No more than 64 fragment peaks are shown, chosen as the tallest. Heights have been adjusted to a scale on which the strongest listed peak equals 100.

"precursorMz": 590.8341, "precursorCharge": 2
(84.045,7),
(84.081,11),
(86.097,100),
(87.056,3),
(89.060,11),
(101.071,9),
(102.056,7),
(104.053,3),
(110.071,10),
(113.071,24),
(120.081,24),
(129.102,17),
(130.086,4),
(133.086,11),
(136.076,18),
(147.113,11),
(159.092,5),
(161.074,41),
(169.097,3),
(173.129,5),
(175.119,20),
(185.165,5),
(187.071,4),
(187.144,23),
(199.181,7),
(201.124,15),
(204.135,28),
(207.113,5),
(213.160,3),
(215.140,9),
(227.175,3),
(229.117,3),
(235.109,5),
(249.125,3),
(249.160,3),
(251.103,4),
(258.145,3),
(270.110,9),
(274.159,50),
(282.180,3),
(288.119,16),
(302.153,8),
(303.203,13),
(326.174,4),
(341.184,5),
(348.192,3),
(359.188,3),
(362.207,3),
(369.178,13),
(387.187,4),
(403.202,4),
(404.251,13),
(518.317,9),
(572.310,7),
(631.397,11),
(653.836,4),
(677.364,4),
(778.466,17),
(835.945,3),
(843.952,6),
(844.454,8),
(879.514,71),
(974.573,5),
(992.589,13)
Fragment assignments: 175.119 [y1], 518.317 [y4], 631.397 [y5], 778.466 [y6], 879.514 [y7], 992.589 [y8], 302.153 [b2], 403.202 [b3], 161.074 [a1], 274.159 [a2], 185.165 [internal-LV-28], 187.144 [internal-LT-28], 213.160 [internal-LV], 215.140 [internal-LT], 249.125 [internal-TF], 362.207 [internal-LTF], 86.097 [imm. L/I], 104.053 [imm. M], 120.081 [imm. F]
Putative peptide: [Carbamidomethyl]-MLTFLMLVR
Assignment confidence: 0.80
Competing matches: M[Carbamidomethyl]LTFLMLVR (0.10)
Protein: Cullin-associated NEDD8-dissociated protein 1 (CAND1, Q86VP6)
Organism: Homo sapiens
Measured neutral mass: 1179.654 Da

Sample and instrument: Material from Homo sapiens was analysed. Digestion of the proteins employed trypsin. Spectra from Q Exactive HF, fragmentation method HCD.